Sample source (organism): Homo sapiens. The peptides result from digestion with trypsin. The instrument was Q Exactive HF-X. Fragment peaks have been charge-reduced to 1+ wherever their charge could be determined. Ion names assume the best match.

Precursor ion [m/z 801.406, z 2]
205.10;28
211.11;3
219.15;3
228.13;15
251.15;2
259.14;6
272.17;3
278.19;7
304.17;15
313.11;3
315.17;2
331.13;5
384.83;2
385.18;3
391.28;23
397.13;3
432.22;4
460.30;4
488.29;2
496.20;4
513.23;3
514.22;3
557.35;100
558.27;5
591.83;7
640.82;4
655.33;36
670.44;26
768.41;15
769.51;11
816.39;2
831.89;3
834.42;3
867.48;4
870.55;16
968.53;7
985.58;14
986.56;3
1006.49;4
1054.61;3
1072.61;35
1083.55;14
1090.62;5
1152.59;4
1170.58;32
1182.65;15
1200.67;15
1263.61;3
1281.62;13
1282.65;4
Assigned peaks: y3 +PIR[Label:13C(6)] 391.28, y4 +S[Phospho] 558.27, y5 +P 655.33, y6 +L 768.41, y7 +V 867.48, y8 +T 968.53, y9 +D 1083.55, y10 +S 1170.58, b2 +GF 205.10, b3 +V 304.17, b4 +Q 432.22, y4-H3PO4 460.30, y5-H3PO4 557.35, y6-H3PO4 670.44, y7-H3PO4 769.51, y8-H3PO4 870.55, y9-H3PO4 985.58, y10-H3PO4 1072.61, y10-H2O 1152.59, y11-H3PO4 1200.67, y11-NH3 1281.62, y11-H2O^2 640.82, b8-H2O 816.39, int. VQ 228.13, int. QSD-H2O 313.11, int. VQS 315.17, int. QSD 331.13
Candidate sequences:
- GFVQSDTVLPS[Phospho]PIR[Label:13C(6)]: 0.99
PTMs: phosphorylation on S11 and a heavy SILAC label on R14
Molecular formula: C62[13C]6H111N18O24P
Intensity explained: 82%
Protein's organism: Homo sapiens
Measured neutral mass: 1600.797 Da